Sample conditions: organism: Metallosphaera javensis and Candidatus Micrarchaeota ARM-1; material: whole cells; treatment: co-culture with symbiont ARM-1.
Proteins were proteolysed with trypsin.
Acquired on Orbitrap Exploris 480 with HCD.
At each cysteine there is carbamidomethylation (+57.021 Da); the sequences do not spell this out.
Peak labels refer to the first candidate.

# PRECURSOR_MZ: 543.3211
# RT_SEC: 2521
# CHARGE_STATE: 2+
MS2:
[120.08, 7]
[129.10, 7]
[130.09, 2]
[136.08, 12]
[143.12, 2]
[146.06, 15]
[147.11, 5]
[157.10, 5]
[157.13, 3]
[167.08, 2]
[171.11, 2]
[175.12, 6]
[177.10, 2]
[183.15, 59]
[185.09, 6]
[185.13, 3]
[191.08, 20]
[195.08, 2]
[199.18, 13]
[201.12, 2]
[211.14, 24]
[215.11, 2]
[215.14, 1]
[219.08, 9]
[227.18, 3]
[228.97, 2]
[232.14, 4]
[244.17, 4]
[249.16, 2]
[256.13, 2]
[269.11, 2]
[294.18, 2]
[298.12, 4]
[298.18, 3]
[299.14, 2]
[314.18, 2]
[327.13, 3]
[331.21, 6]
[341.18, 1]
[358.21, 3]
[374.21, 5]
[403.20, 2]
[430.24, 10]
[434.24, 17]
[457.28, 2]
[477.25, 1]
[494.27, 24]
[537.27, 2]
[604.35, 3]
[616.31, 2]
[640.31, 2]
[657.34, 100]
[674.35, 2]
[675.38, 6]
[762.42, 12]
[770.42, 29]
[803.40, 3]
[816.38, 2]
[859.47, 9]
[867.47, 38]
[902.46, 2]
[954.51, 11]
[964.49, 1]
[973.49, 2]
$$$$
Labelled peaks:
ion	m/z
Imm-F	120.08
y1-H2O	129.10
y1-NH3	130.09
y1	147.11
a2	199.18
b2	227.18
y2	244.17
y3-NH3	341.18
y3	358.21
y8 2+	430.24
y4	457.28
y6	675.38
y7	762.42
y8	859.47
Plausible peptides:
- IIPSAFVNPK, 90%
Chemical formula: C52H84N12O13
Error: -0.4 ppm
Share of listed intensity explained: 16%
Neutral mass: 1084.628 Da
Residues the ladder does not order: A5-F6